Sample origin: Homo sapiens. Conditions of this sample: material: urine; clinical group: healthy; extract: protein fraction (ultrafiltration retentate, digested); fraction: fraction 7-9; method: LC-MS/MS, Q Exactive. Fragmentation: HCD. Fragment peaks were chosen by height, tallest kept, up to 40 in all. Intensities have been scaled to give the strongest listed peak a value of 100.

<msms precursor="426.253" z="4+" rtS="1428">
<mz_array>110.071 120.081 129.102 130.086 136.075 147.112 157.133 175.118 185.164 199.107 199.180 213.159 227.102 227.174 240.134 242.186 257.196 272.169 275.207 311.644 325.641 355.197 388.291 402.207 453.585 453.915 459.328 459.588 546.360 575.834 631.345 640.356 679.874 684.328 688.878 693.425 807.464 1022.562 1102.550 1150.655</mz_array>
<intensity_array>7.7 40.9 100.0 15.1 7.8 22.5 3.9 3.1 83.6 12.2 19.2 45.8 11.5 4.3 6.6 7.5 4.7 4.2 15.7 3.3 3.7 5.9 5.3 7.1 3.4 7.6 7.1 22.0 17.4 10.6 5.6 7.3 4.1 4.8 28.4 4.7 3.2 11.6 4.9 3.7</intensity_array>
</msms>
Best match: VIIPEKSQNFSALKK, almost certain
Molecular formula: C78H132N20O22; Calculated monoisotopic mass: 1700.9825 Da; Protein match: Carboxypeptidase M (CPM, P14384); Position in protein: 376-390; Neutral mass: 1700.983 Da; Order taken from the database: V1-I2, S7-Q8
Assigned peaks:
| m/z | ion |
|---|---|
| 120.08 | immonium F |
| 129.10 | y1-H2O+ |
| 130.09 | y1-NH3+ |
| 147.11 | y1+ |
| 185.16 | a2+ |
| 199.11 | PE-CO internal |
| 199.18 | II-CO internal |
| 213.16 | b2+ |
| 227.10 | PE internal |
| 227.17 | II internal |
| 242.19 | LK internal |
| 257.20 | y2-H2O+ |
| 275.21 | y2+ |
| 355.20 | PEK internal |
| 388.29 | y3+ |
| 459.33 | y4+ |
| 459.59 | y12+++ |
| 546.36 | y5+ |
| 575.83 | y10++ |
| 631.35 | y11-H2O++ |
| 640.36 | y11++ |
| 679.87 | y12-H2O++ |
| 684.33 | PEKSQN internal |
| 688.88 | y12++ |
| 693.43 | y6+ |
| 807.46 | y7+ |
| 1022.56 | y9+ |
| 1150.66 | y10+ |